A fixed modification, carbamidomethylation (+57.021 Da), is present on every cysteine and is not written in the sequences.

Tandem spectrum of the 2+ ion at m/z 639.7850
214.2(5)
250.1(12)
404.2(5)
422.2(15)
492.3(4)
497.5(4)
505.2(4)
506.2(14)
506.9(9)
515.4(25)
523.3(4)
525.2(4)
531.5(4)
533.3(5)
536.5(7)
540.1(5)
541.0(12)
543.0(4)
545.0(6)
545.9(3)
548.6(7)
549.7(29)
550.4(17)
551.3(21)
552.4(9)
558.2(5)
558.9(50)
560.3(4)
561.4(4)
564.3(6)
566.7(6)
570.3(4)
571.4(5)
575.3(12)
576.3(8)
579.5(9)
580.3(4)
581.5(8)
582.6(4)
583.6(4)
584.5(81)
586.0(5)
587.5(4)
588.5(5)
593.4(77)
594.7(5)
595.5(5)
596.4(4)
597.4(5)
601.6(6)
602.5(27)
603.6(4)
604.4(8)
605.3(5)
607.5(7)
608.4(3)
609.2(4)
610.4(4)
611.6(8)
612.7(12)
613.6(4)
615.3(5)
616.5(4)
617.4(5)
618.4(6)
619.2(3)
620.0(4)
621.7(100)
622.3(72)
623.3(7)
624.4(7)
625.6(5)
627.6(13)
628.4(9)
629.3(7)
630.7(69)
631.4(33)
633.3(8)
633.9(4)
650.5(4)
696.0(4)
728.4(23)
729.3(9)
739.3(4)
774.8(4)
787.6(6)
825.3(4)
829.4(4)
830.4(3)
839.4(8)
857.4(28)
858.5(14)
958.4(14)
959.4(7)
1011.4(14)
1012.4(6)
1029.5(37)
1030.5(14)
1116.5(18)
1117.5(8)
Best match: NTHEFVETASSG
Confidence in the match: near certain
Modified residues: none
Elemental formula: C53H79N15O22
Specificity: one end was not made by the enzyme
Peak identities:
  250.1 y_3
  404.2 y_5-H2O
  422.2 y_5
  515.4 b_9(2+)
  533.3 y_6-H2O
  551.3 y_6
  552.4 y_6 M+1
  558.9 b_10(2+)
  602.5 b_11(2+)
  629.3 b_5
  630.7 p-H2O(2+)
  728.4 b_6
  729.3 b_6 M+1
  839.4 b_7-H2O
  857.4 b_7
  858.5 b_7 M+1
  958.4 b_8
  959.4 b_8 M+1
  1011.4 b_9-H2O
  1029.5 b_9
  1030.5 b_9 M+1
  1116.5 b_10
  1117.5 b_10 M+1

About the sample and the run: Conditions of this sample: run type: standard; material: synthetic tryptic peptide pool. Spectra were acquired by CID fragmentation; the instrument was Orbitrap Fusion ETD. Fragment tolerance: 0.5 m/z. The peptides are synthetic standards.